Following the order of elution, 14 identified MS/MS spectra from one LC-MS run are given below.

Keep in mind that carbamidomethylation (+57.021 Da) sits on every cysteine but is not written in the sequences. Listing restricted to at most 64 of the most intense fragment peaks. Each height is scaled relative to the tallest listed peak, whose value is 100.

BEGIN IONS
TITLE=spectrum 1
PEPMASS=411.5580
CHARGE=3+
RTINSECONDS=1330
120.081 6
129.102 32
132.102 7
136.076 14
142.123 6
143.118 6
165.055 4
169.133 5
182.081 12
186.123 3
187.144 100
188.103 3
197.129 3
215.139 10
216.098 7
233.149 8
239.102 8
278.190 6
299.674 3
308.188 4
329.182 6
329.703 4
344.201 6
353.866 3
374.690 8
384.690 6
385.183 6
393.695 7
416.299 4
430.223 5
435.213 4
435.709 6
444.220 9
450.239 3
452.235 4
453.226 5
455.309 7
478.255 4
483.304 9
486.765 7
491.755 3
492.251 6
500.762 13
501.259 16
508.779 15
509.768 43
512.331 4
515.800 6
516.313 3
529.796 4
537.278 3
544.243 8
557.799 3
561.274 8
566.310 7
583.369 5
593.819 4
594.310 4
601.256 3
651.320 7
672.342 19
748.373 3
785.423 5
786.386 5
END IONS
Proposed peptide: TISRDNAKNTL
Estimated probability: 90%
Mods: none
Share of listed intensity explained: 42%
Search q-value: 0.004
Protein's organism: Homo sapiens
Order taken from the database: S3-N9
Fragment annotation: 132.102 y1+; 187.144 a2+; 188.103 int. NT-CO; 197.129 b2-H2O+; 215.139 b2+; 216.098 int. NT; 233.149 y2+; 329.182 y3-H2O+; 491.755 b9-H2O++; 492.251 b9-NH3++; 500.762 b9++; 501.259 y9-NH3++; 509.768 y9++; 557.799 y10-NH3++; 566.310 y10++

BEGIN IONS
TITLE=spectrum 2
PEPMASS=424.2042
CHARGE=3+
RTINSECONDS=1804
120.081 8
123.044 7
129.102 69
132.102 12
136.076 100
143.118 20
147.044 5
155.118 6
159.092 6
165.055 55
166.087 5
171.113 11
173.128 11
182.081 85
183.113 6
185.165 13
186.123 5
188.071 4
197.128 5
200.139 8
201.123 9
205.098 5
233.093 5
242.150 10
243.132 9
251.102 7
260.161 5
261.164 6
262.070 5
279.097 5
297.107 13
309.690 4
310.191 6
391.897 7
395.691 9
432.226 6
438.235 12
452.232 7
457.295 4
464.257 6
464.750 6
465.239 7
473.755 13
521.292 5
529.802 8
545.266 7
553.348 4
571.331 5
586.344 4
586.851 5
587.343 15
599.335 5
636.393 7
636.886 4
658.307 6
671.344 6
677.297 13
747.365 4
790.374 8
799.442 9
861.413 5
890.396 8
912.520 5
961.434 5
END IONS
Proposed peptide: KATMKDDLADY
Estimated probability: 99%
Mods: none
Share of listed intensity explained: 34%
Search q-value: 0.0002
Protein's organism: Homo sapiens
Order taken from the database: K1-A2, T3-M4, K5-D7
Fragment annotation: 136.076 Imm-Y; 182.081 y1+; 183.113 b2-NH3+; 200.139 b2+; 279.097 y2-H2O+; 297.107 y2+; 395.691 b7++; 432.226 b4+; 452.232 b8++; 545.266 b10++; 790.374 b7+

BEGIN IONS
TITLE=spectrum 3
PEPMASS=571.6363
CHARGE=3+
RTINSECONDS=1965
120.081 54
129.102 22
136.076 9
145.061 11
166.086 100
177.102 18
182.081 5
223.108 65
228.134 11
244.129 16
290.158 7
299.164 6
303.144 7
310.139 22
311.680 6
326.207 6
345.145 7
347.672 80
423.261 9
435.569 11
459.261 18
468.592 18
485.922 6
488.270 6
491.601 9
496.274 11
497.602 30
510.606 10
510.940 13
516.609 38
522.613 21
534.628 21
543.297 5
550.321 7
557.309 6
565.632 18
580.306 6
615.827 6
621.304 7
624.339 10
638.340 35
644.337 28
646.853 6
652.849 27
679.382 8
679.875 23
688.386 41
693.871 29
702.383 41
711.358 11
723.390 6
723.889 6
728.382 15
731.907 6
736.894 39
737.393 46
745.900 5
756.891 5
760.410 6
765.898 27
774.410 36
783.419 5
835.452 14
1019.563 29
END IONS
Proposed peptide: HRREDAARAIAGVSGF
Estimated probability: 90%
Mods: none
Share of listed intensity explained: 58%
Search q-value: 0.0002
Protein's organism: Homo sapiens
Order taken from the database: H1-E4, A6-A11
Fragment annotation: 120.081 Imm-F; 145.061 int. SG; 166.086 y1+; 223.108 y2+; 228.134 int. AGV; 244.129 int. GVS; 290.158 b4++; 310.139 y3+; 347.672 b5++; 565.632 precursor-H2O+++; 580.306 b10-NH3++; 615.827 b11-NH3++; 624.339 b11++; 644.337 b12-NH3++; 652.849 b12++; 693.871 b13-NH3++; 702.383 b13++; 736.894 b14-H2O++; 737.393 b14-NH3++; 745.900 b14++; 765.898 b15-NH3++; 774.410 b15++; 1019.563 y11+

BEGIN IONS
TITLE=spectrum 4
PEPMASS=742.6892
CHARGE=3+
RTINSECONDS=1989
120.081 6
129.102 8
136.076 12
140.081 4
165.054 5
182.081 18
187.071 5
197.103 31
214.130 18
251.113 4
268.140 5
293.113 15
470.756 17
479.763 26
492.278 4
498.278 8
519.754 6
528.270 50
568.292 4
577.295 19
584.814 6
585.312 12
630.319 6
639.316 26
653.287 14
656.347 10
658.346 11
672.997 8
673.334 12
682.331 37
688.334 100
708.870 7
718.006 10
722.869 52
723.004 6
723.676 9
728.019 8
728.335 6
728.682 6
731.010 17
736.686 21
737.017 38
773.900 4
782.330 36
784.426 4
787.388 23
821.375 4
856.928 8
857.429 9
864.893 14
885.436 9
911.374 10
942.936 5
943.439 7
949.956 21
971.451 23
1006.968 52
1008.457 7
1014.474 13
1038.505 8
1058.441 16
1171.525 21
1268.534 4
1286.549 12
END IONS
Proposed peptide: GRAGGVSAQRDLFEERGEEY
Estimated probability: 99%
Mods: none
Share of listed intensity explained: 68%
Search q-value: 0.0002
Protein's organism: Homo sapiens
Order taken from the database: G1-R2, G5-V6, Q9-R10, R16-E19
Fragment annotation: 120.081 Imm-F; 136.076 Imm-Y; 182.081 y1+; 187.071 int. GE; 197.103 b2-NH3+; 214.130 b2+; 268.140 b3-NH3+; 293.113 y2-H2O+; 470.756 b10++; 498.278 b6+; 519.754 b11-NH3++; 528.270 b11++; 584.814 b12++; 585.312 b7+; 639.316 b8-NH3+; 653.287 y5+; 656.347 b8+; 658.346 b13++; 722.869 b14++; 736.686 precursor-H2O+++; 737.017 precursor-NH3+++; 782.330 y6+; 787.388 b15++; 821.375 y13++; 856.928 b16-NH3++; 857.429 b16-NH3++ 13C; 864.893 y14++; 885.436 b17-NH3++; 911.374 y7+; 942.936 y16++; 943.439 y16++ 13C; 949.956 b18-NH3++; 971.451 y17++; 1006.968 y18++; 1014.474 b19-NH3++; 1038.505 b11-NH3+; 1058.441 y8+; 1171.525 y9+; 1268.534 y10-H2O+; 1286.549 y10+

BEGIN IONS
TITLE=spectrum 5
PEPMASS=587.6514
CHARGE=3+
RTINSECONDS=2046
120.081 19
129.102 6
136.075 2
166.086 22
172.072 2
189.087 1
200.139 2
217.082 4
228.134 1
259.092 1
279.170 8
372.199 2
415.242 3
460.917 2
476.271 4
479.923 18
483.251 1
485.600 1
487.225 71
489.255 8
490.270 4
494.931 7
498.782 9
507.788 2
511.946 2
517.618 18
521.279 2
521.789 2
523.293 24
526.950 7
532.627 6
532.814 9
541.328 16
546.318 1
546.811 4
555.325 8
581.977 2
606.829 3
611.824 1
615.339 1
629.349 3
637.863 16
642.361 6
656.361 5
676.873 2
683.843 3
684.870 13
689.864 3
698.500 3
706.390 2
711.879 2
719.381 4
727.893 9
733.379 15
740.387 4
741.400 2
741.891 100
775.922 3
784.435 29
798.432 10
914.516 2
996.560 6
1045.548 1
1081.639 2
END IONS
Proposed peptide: SQRDPSLRKSGVGNIF
Estimated probability: 90%
Mods: none
Share of listed intensity explained: 53%
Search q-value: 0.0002
Order taken from the database: S1-R3, P5-G11
Fragment annotation: 120.081 Imm-F; 166.086 y1+; 172.072 int. GN; 200.139 int. NI-CO; 228.134 int. NI; 279.170 y2+; 372.199 b3+; 487.225 b4+; 581.977 precursor-NH3+++; 606.829 b11++; 629.349 y12-NH3++; 637.863 y12++; 656.361 b12++; 684.870 b13++; 733.379 b14-NH3++; 741.891 b14++; 798.432 b15++

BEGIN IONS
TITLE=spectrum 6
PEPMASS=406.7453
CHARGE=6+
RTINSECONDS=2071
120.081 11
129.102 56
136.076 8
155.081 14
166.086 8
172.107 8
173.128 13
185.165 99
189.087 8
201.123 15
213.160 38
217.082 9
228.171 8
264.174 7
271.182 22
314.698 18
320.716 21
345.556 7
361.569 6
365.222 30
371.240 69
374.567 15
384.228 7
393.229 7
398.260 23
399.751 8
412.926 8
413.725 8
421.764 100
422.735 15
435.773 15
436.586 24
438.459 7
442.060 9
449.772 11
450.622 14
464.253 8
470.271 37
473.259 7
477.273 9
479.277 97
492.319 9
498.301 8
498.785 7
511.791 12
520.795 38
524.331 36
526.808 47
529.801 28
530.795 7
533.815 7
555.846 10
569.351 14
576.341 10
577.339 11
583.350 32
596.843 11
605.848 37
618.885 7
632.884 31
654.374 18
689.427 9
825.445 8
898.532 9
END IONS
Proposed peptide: VIVKKGEKDIPGLTDTTVPRRL
Estimated probability: 90%
Mods: none
Share of listed intensity explained: 59%
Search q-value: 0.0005
Protein's organism: Homo sapiens
Order taken from the database: V1-I2, V3-I10, P11-G12, P19-L22
Fragment annotation: 155.081 int. PG; 173.128 int. TV-CO; 185.165 a2+; 189.087 int. TD-CO; 201.123 int. TV; 213.160 b2+; 217.082 int. TD; 228.171 int. VK; 271.182 y4++; 320.716 y5++; 371.240 y6++; 421.764 y7++; 470.271 y8-H2O++; 479.277 y8++; 520.795 y9-H2O++; 524.331 y4-NH3+; 529.801 y9++; 555.846 b10++; 577.339 y10-H2O++; 605.848 y11-H2O++; 632.884 b12++; 654.374 y12-H2O++; 689.427 b13++

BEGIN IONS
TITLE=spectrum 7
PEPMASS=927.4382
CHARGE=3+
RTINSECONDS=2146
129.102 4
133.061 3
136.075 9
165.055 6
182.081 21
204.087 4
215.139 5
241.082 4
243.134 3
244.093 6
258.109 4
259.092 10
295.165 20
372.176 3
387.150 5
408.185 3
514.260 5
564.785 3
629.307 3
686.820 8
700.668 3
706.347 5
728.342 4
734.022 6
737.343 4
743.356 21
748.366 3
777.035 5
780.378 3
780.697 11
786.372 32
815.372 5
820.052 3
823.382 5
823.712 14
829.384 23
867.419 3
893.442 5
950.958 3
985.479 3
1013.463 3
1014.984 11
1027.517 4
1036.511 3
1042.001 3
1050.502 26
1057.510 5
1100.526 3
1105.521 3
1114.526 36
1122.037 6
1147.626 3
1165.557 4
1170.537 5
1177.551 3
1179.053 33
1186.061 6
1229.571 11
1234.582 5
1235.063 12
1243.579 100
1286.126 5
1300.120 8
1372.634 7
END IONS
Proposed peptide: DQGKDRDLVTEDTGVRNEAQEEIY
Estimated probability: 99%
Mods: none
Share of listed intensity explained: 63%
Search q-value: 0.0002
Protein's organism: Homo sapiens
Order taken from the database: D1-Q2, G3-D7, L8-V9, G14-R16, N17-E18
Fragment annotation: 136.075 Imm-Y; 182.081 y1+; 215.139 int. EI-CO; 241.082 int. EE-H2O; 243.134 int. EI; 244.093 b2+; 258.109 int. QE; 259.092 int. EE; 295.165 y2+; 372.176 int. EEI; 387.150 int. QEE; 408.185 b7++; 514.260 b9++; 564.785 b10++; 629.307 b11++; 686.820 b12++; 728.342 b13-H2O++; 737.343 b13++; 893.442 b16++; 1014.984 b18++; 1027.517 b9+; 1050.502 b19++; 1105.521 b20-H2O++; 1114.526 b20++; 1170.537 b21-NH3++; 1179.053 b21++; 1235.063 b22-NH3++; 1243.579 b22++; 1300.120 b23++; 1372.634 b12+

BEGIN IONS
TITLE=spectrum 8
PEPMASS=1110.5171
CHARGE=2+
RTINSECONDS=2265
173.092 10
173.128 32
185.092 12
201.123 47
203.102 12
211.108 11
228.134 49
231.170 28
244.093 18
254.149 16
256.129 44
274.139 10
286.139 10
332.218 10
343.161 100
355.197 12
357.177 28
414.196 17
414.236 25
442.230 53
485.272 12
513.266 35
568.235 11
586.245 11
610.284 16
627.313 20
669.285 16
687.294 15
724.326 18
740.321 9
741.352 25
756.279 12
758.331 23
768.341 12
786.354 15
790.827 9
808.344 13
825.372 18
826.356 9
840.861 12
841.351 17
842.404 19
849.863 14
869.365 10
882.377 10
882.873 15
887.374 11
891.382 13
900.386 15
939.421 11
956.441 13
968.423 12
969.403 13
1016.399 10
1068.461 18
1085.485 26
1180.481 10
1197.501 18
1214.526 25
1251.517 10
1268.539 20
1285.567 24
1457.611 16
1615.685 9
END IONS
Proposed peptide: VQDVANNTNEEAGDGTTTATVL
Estimated probability: 99%
Mods: none
Share of listed intensity explained: 68%
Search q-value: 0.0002
Protein's organism: Homo sapiens
Order taken from the database: V1-Q2, G13-D14, G15-T16, T17-A19, V21-L22
Fragment annotation: 173.092 int. TA; 173.128 int. TV-CO; 185.092 int. TT-H2O; 201.123 int. TV; 203.102 int. TT; 211.108 b2-NH3+; 228.134 b2+; 231.170 y2+; 244.093 int. QD; 256.129 int. TTA-H2O; 274.139 int. TTA; 286.139 int. DVA; 332.218 y3+; 343.161 b3+; 414.196 int. QDVA; 414.236 a4+; 442.230 b4+; 485.272 a5+; 513.266 b5+; 610.284 b6-NH3+; 627.313 b6+; 724.326 b7-NH3+; 741.352 b7+; 825.372 b8-NH3+; 842.404 b8+; 939.421 b9-NH3+; 956.441 b9+; 1068.461 b10-NH3+; 1085.485 b10+; 1197.501 b11-NH3+; 1214.526 b11+; 1268.539 b12-NH3+; 1285.567 b12+; 1457.611 b14+; 1615.685 b16+

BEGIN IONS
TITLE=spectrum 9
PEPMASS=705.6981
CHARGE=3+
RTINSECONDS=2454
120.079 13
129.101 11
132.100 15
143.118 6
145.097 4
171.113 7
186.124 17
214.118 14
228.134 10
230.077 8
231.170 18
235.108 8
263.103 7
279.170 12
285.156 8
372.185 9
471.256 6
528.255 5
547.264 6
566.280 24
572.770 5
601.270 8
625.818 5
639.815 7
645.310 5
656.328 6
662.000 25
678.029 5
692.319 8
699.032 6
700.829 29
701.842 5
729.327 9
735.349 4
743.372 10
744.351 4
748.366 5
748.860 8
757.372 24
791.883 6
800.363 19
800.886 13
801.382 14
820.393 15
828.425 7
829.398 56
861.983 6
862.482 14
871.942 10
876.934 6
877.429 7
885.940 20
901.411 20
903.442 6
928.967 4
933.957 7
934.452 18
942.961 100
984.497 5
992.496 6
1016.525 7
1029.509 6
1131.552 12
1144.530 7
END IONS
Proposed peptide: NDSQRQATKDAGQISGLNVL
Estimated probability: 99%
Mods: none
Share of listed intensity explained: 68%
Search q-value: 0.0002
Protein's organism: Homo sapiens
Order taken from the database: N1-D2, S3-R5, A11-Q13
Fragment annotation: 132.100 y1+; 143.118 int. GL-CO; 171.113 int. GL; 186.124 int. NV-CO; 214.118 int. NV; 228.134 int. LN; 230.077 b2+; 231.170 y2+; 285.156 int. GLN; 372.185 int. KDAG; 572.770 b10++; 601.270 b5+; 692.319 b13-NH3++; 700.829 b13++; 729.327 b6+; 748.366 b14-H2O++; 748.860 b14-NH3++; 757.372 b14++; 791.883 b15-H2O++; 800.363 b7+; 800.886 b15++; 801.382 b15++ 13C; 820.393 b16-H2O++; 829.398 b16++; 876.934 b17-H2O++; 877.429 b17-NH3++; 885.940 b17++; 901.411 b8+; 933.957 b18-H2O++; 934.452 b18-NH3++; 942.961 b18++; 992.496 b19++; 1029.509 b9+; 1144.530 b10+

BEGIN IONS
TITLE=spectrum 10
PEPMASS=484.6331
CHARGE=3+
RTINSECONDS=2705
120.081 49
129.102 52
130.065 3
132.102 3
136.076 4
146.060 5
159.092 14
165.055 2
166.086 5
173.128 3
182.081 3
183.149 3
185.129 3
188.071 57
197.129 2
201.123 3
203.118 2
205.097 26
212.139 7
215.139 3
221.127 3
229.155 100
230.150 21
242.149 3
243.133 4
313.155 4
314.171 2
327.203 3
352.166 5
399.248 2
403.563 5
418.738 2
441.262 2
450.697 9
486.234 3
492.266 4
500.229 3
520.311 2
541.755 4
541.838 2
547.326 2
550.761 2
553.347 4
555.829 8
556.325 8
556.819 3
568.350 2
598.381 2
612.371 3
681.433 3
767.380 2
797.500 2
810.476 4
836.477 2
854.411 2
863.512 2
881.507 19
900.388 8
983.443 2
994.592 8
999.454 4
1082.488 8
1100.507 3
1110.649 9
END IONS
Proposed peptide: TKPTKIQIEAIPL
Estimated probability: 98%
Mods: none
Share of listed intensity explained: 31%
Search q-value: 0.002
Protein's organism: Homo sapiens
Order taken from the database: T1-K2, T4-Q7, I8-E9
Fragment annotation: 132.102 y1+; 212.139 b2-H2O+; 229.155 y2+; 230.150 b2+; 314.171 int. IEA; 327.203 b3+; 399.248 b7++; 520.311 b9++; 555.829 b10++; 556.325 b10++ 13C; 612.371 b11++; 681.433 int. PTKIQI; 1110.649 b10+

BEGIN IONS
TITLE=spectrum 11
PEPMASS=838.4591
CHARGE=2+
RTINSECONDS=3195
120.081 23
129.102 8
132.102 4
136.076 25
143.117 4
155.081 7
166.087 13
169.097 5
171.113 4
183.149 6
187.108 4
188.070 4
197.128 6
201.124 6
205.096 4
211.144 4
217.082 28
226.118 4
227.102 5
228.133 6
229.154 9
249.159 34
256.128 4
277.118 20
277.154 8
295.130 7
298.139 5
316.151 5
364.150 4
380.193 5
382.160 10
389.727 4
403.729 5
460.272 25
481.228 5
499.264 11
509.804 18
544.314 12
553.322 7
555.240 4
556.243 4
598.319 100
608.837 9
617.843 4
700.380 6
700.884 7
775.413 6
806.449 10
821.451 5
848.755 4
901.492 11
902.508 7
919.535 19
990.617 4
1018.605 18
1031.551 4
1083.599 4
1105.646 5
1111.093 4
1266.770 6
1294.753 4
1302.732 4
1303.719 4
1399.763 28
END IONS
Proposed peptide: YLPGTSRPPIIVSEF
Estimated probability: 90%
Mods: none
Share of listed intensity explained: 37%
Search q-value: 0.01
Protein's organism: Homo sapiens
Order taken from the database: Y1-L2, P3-R7, P8-I11
Fragment annotation: 120.081 Imm-F; 136.076 Imm-Y; 166.087 y1+; 249.159 a2+; 256.128 int. PGT; 277.118 y2-H2O+; 277.154 b2+; 295.130 y2+; 298.139 int. VSE-H2O; 316.151 int. VSE; 364.150 y3-H2O+; 382.160 y3+; 481.228 y4+; 499.264 int. PGTSR; 700.380 y13++; 700.884 y13++ 13C; 775.413 b7+; 901.492 y8+; 1294.753 b12+; 1399.763 y13+

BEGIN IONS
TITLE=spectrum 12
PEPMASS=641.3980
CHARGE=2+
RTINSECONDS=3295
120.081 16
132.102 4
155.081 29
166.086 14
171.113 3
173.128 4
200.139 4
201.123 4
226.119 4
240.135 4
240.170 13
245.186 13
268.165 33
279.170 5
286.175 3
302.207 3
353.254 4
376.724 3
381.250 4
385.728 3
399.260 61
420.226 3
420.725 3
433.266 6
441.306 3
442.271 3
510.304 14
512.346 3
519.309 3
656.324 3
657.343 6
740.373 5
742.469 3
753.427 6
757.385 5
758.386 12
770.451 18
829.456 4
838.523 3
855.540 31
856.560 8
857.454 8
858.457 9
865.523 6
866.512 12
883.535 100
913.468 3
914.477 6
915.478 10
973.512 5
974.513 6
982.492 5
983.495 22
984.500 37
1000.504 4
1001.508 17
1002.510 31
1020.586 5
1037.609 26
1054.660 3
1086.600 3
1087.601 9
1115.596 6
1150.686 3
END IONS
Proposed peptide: QVARTTLLPGLL
Estimated probability: 99%
Mods: none
Share of listed intensity explained: 57%
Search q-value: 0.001
Protein's organism: Homo sapiens
Order taken from the database: Q1-V2, A3-L7
Fragment annotation: 132.102 y1+; 155.081 int. PG; 171.113 int. VA; 200.139 a2+; 245.186 y2+; 268.165 int. LPG; 302.207 y3+; 376.724 b7-H2O++; 381.250 y4-H2O+; 385.728 b7++; 399.260 y4+; 433.266 b8-H2O++; 442.271 b8++; 510.304 b10-H2O++; 512.346 y5+; 519.309 b10++; 753.427 b7-NH3+; 770.451 b7+; 855.540 a8+; 865.523 b8-H2O+; 866.512 b8-NH3+; 883.535 b8+; 1020.586 b10-NH3+; 1037.609 b10+; 1054.660 y10+; 1150.686 b11+

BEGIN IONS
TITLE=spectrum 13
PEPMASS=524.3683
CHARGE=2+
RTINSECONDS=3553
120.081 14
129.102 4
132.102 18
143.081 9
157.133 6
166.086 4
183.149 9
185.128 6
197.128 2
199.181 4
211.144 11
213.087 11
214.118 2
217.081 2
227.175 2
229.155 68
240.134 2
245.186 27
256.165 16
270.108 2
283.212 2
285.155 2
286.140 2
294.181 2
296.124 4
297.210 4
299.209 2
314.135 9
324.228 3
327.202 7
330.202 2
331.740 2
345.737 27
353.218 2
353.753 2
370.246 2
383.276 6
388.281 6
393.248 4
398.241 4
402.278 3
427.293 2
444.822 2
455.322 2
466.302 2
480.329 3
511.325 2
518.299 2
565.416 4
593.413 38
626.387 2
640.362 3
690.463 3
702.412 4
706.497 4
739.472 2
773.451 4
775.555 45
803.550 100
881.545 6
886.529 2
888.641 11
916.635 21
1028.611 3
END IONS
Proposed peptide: LLRPLPILL
Estimated probability: 98%
Mods: none
Share of listed intensity explained: 58%
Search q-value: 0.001
Protein's organism: Homo sapiens
Order taken from the database: none
Fragment annotation: 132.102 y1+; 183.149 int. PL-CO; 199.181 a2+; 211.144 int. PL; 227.175 b2+; 245.186 y2+; 297.210 b5++; 324.228 int. LPI; 345.737 b6++; 383.276 b3+; 402.278 b7++; 455.322 y4+; 480.329 b4+; 565.416 a5+; 593.413 b5+; 690.463 b6+; 775.555 a7+; 803.550 b7+; 888.641 a8+; 916.635 b8+
Another precursor seems to contribute: AALAALEKLFPDTPL [z=3] - 143.081 b2+; 229.155 y2+; 256.165 b3+; 327.202 b4+; 330.202 y3+; 398.241 b5+; 511.325 b6+; 640.362 b7+; 881.545 b9+; 1028.611 b10+

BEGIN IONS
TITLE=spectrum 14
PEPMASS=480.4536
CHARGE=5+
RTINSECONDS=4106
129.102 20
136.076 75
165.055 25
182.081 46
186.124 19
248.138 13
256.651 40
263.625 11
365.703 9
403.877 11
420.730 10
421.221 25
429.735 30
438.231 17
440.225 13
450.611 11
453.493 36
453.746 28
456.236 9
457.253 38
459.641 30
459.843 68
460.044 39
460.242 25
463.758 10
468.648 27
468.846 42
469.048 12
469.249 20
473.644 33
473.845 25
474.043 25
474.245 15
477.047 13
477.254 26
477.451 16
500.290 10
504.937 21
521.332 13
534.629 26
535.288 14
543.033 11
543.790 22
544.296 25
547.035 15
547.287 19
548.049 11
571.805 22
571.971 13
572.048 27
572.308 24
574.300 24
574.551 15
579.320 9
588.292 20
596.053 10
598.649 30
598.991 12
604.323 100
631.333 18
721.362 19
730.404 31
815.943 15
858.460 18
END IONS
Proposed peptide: NVRSMPIRKDDEVQVVRGHY
Estimated probability: 90%
Mods: none
Share of listed intensity explained: 40%
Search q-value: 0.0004
Order taken from the database: N1-S4, I7-D11, V16-H19
Fragment annotation: 136.076 Imm-Y; 182.081 y1+; 186.124 a2+; 365.703 y6++; 421.221 y7-NH3++; 429.735 y7++; 438.231 b11+++; 440.225 b4-NH3+; 457.253 b4+; 469.249 b8-NH3++; 477.047 precursor-NH3^5; 543.790 y9++; 544.296 y9++ 13C; 571.971 y14+++; 572.308 y14+++ 13C; 588.292 b5+; 604.323 y15+++; 631.333 y5+; 721.362 b12++; 730.404 y6+; 858.460 y7+

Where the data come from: Sample organism: Homo sapiens. The sample: strain: HEK 293T; extract: chymotrypsin digest. The protein sample was treated with chymotrypsin for digestion. Measured on Q Exactive (HCD).